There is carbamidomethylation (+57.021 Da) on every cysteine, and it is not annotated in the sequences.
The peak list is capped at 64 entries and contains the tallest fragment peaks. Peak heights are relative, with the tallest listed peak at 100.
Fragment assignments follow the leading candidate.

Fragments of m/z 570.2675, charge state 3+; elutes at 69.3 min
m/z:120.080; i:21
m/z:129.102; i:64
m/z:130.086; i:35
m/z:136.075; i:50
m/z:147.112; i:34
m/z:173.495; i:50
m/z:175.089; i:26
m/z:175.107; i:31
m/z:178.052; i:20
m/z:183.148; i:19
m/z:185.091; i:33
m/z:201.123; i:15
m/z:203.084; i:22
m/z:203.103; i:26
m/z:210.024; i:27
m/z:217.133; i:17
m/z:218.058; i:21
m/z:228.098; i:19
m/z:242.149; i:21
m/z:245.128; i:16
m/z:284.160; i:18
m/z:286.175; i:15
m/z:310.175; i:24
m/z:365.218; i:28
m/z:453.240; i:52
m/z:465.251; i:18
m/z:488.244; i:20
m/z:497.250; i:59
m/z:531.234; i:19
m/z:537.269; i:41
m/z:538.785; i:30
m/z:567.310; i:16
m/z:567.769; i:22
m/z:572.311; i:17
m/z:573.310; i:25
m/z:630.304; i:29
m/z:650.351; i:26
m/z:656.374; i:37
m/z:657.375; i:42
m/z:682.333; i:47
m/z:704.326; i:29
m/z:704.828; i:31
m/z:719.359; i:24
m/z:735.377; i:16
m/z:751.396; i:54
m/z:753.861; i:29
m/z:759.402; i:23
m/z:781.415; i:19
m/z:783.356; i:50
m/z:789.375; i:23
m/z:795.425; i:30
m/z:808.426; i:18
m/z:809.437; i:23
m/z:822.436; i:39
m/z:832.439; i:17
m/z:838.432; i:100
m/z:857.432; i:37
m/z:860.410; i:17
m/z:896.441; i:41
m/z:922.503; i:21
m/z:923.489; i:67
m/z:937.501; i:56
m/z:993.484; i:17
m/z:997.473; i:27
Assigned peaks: 175.09 -> a2, 203.08 -> b2, 567.77 -> y9^2, 704.33 -> y11^2, 704.83 -> y11^2 13C, 753.86 -> y12^2, 789.38 -> y13^2, 860.41 -> y7, 997.47 -> y8
ID: MAVSWHHDENLVDR [probable]
Molecular formula: C73H109N23O23S
Error: +1.1 ppm
Backbone bonds with an ion: 6 of 13
From protein: Alpha-ketoglutarate-dependent dioxygenase FTO (Fto, Q8BGW1)
Residues: 223-236
Neutral mass: 1707.781 Da
Order not shown by the fragments: S4-W5, D8-R14
Probably mixed in: TTVGVDGSLYK, 2+, precursor 570.30. Ions: 147.11 -> y1, 203.10 -> b2, 310.18 -> y2, 781.42 -> y7, 838.43 -> y8, 937.50 -> y9, 993.48 -> b10

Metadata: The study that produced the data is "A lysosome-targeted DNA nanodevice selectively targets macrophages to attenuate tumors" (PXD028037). The sample derives from Mus musculus. Digestion was done with trypsin. Fragmentation: HCD; instrument: Orbitrap Fusion Lumos.